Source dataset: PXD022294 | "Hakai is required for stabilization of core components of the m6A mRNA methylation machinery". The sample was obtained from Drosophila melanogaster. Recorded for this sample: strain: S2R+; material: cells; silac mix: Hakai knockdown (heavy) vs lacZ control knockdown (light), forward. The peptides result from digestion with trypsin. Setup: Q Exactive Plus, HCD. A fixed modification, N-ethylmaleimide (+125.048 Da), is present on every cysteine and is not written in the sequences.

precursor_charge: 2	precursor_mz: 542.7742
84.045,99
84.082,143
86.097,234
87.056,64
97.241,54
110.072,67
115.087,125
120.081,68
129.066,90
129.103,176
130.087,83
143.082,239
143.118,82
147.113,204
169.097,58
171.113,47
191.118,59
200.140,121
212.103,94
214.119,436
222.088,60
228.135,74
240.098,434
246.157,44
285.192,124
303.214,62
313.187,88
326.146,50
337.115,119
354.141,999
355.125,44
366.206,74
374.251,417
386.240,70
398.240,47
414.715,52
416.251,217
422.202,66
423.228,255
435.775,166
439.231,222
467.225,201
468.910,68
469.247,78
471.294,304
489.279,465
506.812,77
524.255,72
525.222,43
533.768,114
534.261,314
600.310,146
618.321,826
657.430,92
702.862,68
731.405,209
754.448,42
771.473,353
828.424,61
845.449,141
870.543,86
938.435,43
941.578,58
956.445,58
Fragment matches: 84.045 a1, 84.082 imm(K-NH3), 86.097 imm(L/I), 87.056 imm(N), 129.103 y1-H2O, 130.087 y1-NH3, 147.113 y1, 200.140 internal-NL-CO, 212.103 a2, 222.088 b2-H2O, 228.135 internal-NL, 240.098 b2, 303.214 y2, 326.146 a3, 337.115 b3-NH3, 354.141 b3, 366.206 y6^2+, 374.251 y3, 414.715 y7-NH3^2+, 423.228 y7^2+, 439.231 a4, 467.225 b4, 489.279 y4, 533.768 precursor-H2O^2+, 534.261 precursor-NH3^2+, 600.310 y5-H2O, 618.321 y5, 731.405 y6, 828.424 y7-NH3, 845.449 y7, 938.435 b8
ID: [Gln->pyro-Glu]-QQNLEDARK
Certainty: 99%
Calculated monoisotopic mass: 1083.5309 Da
Precursor mass error: +2.7 ppm
Explained intensity: 65%
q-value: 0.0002
From protein: Asparagine--tRNA ligase, cytoplasmic (AsnRS, Q9V434)
Position in protein: 102-110
Precursor neutral mass: 1083.534 Da
Residues whose order the peaks leave open: Q1-Q2
Likely also present: AAAVNIKPTAK (2+), giving 143.082 b2, 214.119 b3, 313.187 b4, 416.251 y4, 657.430 y6, 771.473 y7, 870.543 y8, 941.578 y9